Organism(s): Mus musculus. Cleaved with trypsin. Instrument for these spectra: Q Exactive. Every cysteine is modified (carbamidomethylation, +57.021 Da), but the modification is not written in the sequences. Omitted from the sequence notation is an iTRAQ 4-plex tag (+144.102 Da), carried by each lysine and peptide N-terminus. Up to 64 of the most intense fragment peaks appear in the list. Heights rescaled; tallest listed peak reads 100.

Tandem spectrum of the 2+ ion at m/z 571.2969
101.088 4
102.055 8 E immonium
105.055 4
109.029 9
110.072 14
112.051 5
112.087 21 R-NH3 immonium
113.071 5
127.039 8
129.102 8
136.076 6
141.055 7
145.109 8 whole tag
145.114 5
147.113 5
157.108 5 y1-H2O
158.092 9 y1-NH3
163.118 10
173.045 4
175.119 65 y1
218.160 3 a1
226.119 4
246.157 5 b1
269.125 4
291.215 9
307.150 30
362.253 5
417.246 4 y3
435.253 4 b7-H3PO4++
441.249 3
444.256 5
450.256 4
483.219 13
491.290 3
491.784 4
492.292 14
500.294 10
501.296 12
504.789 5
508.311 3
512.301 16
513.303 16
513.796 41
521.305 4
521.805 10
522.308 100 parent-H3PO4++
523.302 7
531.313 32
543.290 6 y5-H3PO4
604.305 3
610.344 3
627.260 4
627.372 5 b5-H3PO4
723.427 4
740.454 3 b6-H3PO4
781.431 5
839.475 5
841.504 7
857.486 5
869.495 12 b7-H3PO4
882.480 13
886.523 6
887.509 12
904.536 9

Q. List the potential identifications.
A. TVRGS(+79.97)LER
Est. probability: 0.99